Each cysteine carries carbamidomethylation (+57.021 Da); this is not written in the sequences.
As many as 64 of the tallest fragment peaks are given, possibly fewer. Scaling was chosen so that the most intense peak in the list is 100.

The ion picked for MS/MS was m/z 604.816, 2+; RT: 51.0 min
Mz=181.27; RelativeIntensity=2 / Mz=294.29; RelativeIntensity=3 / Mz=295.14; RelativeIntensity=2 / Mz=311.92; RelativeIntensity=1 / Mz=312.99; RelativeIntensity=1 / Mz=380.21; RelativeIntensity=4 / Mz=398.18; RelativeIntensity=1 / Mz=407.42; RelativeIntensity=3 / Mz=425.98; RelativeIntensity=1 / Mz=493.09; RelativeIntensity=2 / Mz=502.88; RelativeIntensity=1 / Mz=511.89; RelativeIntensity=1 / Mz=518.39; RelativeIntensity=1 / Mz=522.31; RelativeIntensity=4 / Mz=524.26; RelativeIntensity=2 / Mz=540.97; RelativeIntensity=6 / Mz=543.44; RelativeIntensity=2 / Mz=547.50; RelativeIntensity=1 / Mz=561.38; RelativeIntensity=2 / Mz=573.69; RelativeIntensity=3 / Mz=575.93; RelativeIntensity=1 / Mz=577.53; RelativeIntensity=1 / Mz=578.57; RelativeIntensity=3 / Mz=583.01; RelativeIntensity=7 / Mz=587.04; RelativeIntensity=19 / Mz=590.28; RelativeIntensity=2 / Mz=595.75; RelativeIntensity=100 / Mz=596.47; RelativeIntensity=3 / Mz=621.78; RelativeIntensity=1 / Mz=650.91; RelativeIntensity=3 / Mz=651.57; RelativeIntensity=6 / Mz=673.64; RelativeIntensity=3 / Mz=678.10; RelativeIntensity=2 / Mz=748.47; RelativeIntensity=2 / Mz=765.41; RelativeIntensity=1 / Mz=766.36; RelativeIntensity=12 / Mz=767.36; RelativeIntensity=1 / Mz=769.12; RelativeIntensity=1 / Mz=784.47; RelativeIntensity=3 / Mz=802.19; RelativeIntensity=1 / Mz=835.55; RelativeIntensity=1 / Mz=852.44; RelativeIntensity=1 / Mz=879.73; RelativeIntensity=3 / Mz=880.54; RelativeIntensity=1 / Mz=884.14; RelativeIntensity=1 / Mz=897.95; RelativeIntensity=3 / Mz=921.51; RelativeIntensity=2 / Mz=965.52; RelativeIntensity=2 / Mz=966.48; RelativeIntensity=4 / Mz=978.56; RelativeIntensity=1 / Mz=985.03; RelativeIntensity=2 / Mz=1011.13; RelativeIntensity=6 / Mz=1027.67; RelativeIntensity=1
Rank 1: QNSLDEDLIR(+6.02)
Posterior probability: 99%
PTMs: a heavy SILAC label on R10; From protein: Ubiquitin-like modifier-activating enzyme 1 (Uba1, Q02053); Precursor neutral mass: 1207.617 Da
Explained peaks: 595.75 (precursor-H2O^2) | 766.36 (y6) | 540.97 (y9^2) | 651.57 (y5) | 522.31 (y4) | 966.48 (y8) | 407.42 (y3) | 294.29 (y2) | 784.47 (b7-H2O) | 748.47 (y6-H2O) | 767.36 (y6 isotope)

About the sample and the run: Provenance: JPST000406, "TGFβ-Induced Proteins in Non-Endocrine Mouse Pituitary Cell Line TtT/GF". Sample: Mus musculus. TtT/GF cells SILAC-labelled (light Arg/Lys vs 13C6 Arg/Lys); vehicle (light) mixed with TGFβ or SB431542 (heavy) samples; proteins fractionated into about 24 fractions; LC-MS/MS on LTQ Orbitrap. Recorded for this sample: strain: TtT/GF; material: cultured cells; silac mix: vehicle (light) and TGFβ (heavy); fraction: fraction 2. The peptides come from proteins digested with trypsin. Acquisition was done on LTQ Orbitrap. The fragment scans are low resolution (about ±0.5 m/z).